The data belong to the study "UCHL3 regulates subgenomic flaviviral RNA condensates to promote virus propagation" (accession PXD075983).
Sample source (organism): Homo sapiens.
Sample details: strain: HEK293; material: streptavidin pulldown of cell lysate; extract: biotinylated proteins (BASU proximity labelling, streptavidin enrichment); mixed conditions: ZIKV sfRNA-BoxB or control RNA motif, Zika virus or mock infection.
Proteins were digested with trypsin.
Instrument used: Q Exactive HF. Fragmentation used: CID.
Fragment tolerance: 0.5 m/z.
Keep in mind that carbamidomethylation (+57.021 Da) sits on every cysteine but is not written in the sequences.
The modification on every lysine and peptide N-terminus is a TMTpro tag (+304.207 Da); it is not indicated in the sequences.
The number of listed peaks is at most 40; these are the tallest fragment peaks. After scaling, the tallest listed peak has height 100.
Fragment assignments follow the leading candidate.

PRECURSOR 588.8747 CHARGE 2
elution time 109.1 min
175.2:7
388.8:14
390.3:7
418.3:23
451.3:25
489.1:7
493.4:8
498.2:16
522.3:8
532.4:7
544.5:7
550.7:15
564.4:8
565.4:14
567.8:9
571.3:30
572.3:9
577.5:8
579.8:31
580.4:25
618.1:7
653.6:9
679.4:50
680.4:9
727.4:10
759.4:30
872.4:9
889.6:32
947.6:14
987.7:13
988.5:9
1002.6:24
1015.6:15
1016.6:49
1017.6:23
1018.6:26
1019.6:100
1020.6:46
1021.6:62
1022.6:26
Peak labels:
679.4: b(3)
889.6: b(5)
579.8: p-H2O^2
759.4: y(6)
1002.6: b(6)
418.3: b(1)
498.2: y(4)
565.4: b(2)
872.4: b(5)-NH3
680.4: b(3) isotope
175.2: y(1)
390.3: a(1)
Candidates: {"LFNPLIR": "high"}
Modified residues: only the fixed ones
Chemical formula: C50[13C]7H94N12[15N]2O12
Theoretical neutral mass: 1175.7351 Da
Precursor error: -0.2 ppm
Explained intensity: 30%
Stretches of unproven order: P4-L5